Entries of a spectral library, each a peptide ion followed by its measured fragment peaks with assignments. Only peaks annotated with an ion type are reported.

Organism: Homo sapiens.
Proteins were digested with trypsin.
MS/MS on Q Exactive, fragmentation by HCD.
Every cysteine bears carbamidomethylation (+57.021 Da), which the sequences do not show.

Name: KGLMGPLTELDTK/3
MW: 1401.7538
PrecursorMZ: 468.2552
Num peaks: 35
127.086 9 int GP-CO
129.102 51 y1-H2O
130.086 20 y1-NH3
141.102 8 b3-H2O^2
147.112 29 y1
155.080 8 int GP
186.124 6 b2
203.102 12 int TE-CO
213.087 4 int TE-H2O
230.150 11 y2-H2O
231.097 18 int TE
248.160 66 y2
292.664 17 b6^2
299.208 7 b3
345.178 6 y3-H2O
353.684 10 y6^2
359.175 4 int GLMG
363.186 15 y3
399.730 8 b8^2
430.245 7 b4
455.244 6 b9-H2O^2
458.750 5 y8^2
462.253 59 prec-H2O^3
476.270 28 y4
478.260 4 y9-H2O^2
487.268 100 b5
569.298 17 b11-H2O^2
584.323 13 b6
587.301 5 y5-H2O
605.312 30 y5
688.351 4 y6-H2O
697.405 30 b7
706.359 59 y6
798.453 4 b8
819.438 9 y7
Reliability: 0.99

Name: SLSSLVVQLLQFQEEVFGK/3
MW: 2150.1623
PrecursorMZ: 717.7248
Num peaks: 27
120.081 37 imm F
129.102 18 y1-H2O
173.128 100 a2
201.124 53 b2
204.134 33 y2
270.144 22 b3-H2O
288.156 17 b3
327.200 12 int VVQ
341.218 9 int VQL
351.200 41 y3
355.235 9 int QLL
357.181 13 b4-H2O
387.223 14 int SSLV
450.269 17 y4
470.260 16 b5-H2O
492.248 11 y8^2
569.331 16 b6-H2O
587.338 11 b6
686.400 11 b7
733.375 13 y12^2
782.931 16 y13^2
814.463 10 b8
836.411 15 y7
927.557 9 b9
983.486 33 y8
1111.540 24 y9
1224.614 15 y10
Reliability: 0.99

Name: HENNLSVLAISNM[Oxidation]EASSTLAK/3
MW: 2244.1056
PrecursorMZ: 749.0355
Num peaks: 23
110.071 89 imm H
129.102 100 y1-H2O
130.086 14 y1-NH3
147.112 32 y1
218.149 14 y2
339.157 13 b6-H2O^2
454.235 21 b8^2
489.753 28 b9^2
546.298 12 b10^2
606.351 11 y6
608.272 11 b5
677.299 14 b6-H2O
695.307 12 b6
717.370 11 y14-H2O^2
717.869 12 y14-H2O^2 iso1
743.373 15 prec-NH3^3
776.365 12 b7-H2O
794.377 32 b7
806.423 13 y8
907.459 16 b8
978.496 29 b9
1067.503 12 y10
1154.536 26 y11
Reliability: 0.99

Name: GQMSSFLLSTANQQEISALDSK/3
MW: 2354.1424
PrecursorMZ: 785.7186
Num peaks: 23
120.080 42 imm F
129.102 35 y1-H2O
147.112 21 y1
169.060 36 b2-NH3
186.087 100 b2
234.144 32 y2
349.170 41 y3
462.255 20 y4
533.295 21 y5
616.809 20 y11^2
620.326 68 y6
652.325 15 y12^2
702.849 22 y13^2
733.413 38 y7
737.857 17 y14-NH3^2
746.364 61 y14^2
751.340 29 b7
802.908 40 y15^2
846.418 29 b8-H2O
859.448 20 y16^2
862.448 47 y8
864.427 43 b8
990.504 44 y9
Reliability: 0.99

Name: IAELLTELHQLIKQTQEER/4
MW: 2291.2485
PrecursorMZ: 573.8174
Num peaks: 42
110.071 100 imm H
157.133 98 a2
158.092 11 y1-NH3
173.092 34 int AE-CO
175.118 45 y1
185.128 100 b2
187.144 10 int LT-CO
197.128 28 int LT-H2O
199.180 21 int LL-CO
201.086 60 int AE
213.086 8 int TE-H2O
215.138 61 int LT
225.123 8 int EL-H2O
227.175 12 int LL
231.096 11 int TE
242.150 9 int QL
243.133 19 int EL
251.150 15 int LH
266.124 18 int HQ
304.161 24 y2
314.170 44 b3
326.170 13 int LTE-H2O
344.178 8 int LTE
379.209 15 int LHQ
427.256 11 b4
584.978 31 y14^3
622.671 37 y15^3
660.366 36 y16^3
662.307 28 y5
703.382 90 y17^3
705.375 35 y11^2
727.060 58 y18^3
761.914 19 y12^2
773.339 10 y6-NH3
790.364 32 y6
876.965 57 y14^2
918.461 37 y7
933.503 28 y15^2
990.046 9 y16^2
1031.546 24 y8
1144.626 23 y9
1272.684 24 y10
Reliability: 0.99

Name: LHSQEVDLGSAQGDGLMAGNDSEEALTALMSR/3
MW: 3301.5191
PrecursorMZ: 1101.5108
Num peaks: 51
110.071 83 imm H
158.092 20 y1-NH3
175.118 67 y1
198.086 16 int SQ-H2O
200.102 18 int AQ
216.097 21 int SQ
223.154 20 a2
225.097 17 int HS
230.076 20 int ND
245.124 23 y2-NH3
251.149 100 b2
262.150 65 y2
268.164 17 int ALT-H2O
286.175 16 int ALT
338.181 30 b3
345.137 18 int SQE
393.190 78 y3
506.273 67 y4
577.312 68 y5
595.281 36 b5
678.360 97 y6
694.350 48 b6
747.844 24 b15^2
782.866 25 y15^2
791.445 53 y7
804.384 46 b16^2
809.377 61 b7
848.385 31 y16^2
862.479 54 y8
869.905 46 b17^2
905.426 66 b18^2
922.458 48 b8
933.438 16 y18^2
933.936 27 b19^2
979.479 22 b9
990.959 16 b20^2
1019.462 27 y20^2
1066.513 19 b10
1083.490 22 y21^2
1095.519 38 prec-H2O^3
1095.849 89 prec-H2O^3 iso1
1137.550 16 b11
1191.042 17 y24^2
1207.592 38 y11
1256.547 17 b25^2
1265.607 22 b12
1313.097 18 b26^2
1322.618 23 b13
1437.660 19 b14
1493.686 52 y14
1564.726 36 y15
Reliability: 0.99